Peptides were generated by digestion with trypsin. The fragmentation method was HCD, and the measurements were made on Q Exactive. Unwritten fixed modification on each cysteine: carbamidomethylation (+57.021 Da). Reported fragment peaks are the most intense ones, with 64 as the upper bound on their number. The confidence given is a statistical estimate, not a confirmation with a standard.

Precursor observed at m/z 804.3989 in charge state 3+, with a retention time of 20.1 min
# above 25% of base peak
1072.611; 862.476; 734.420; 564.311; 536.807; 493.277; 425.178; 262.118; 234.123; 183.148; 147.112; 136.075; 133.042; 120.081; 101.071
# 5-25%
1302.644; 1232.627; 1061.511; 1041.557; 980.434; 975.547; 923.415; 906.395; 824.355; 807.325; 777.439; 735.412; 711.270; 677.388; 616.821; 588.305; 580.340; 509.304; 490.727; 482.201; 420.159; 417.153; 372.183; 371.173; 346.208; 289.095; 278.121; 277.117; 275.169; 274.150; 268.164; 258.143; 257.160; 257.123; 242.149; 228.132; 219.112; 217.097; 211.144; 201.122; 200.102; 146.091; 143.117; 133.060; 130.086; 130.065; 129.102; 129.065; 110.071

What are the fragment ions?
147.112 y1 +K | 275.169 y2 +Q | 346.208 y3 +A | 493.277 y4 +F | 564.311 y5 +A | 677.388 y6 +I | 734.420 y7 +G | 862.476 y9 +GA | 975.547 y10 +L | 1072.611 y11 +P | 536.807 y11^2 | 1232.627 y12 +C | 616.821 y12^2 | 262.118 b2 +NF | 425.178 b3 +Y | 482.201 b4 +G | 711.270 b7 +GN[Deamidated]G | 824.355 b8 +I | 923.415 b9 +V | 980.434 b10 +G | 129.102 y1-H2O | 130.086 y1-NH3 | 257.160 y2-H2O | 258.143 y2-NH3 | 274.150 y5-NH3^2 | 807.325 b8-NH3 | 906.395 b9-NH3 | 234.123 a2 | 129.065 GA internal | 183.148 PL-CO internal | 200.102 AQ internal | 211.144 PL internal | 219.112 AF internal | 228.132 VGA internal | 242.149 LGA internal | 257.123 GAQ internal | 268.164 PLG internal | 289.095 QC internal | 371.173 CPL internal | 417.153 GAQC internal | 509.304 PLGAGI internal | 101.071 Imm-Q | 120.081 Imm-F | 133.042 Imm-C(cam) | 136.075 Imm-Y

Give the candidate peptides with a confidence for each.
NFYGGN[Deamidated]GIVGAQCPLGAGIAFAQK (fairly confident, 95%)

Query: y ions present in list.
y1, y2, y3, y4, y5, y6, y7, y9, y10, y11 and y12.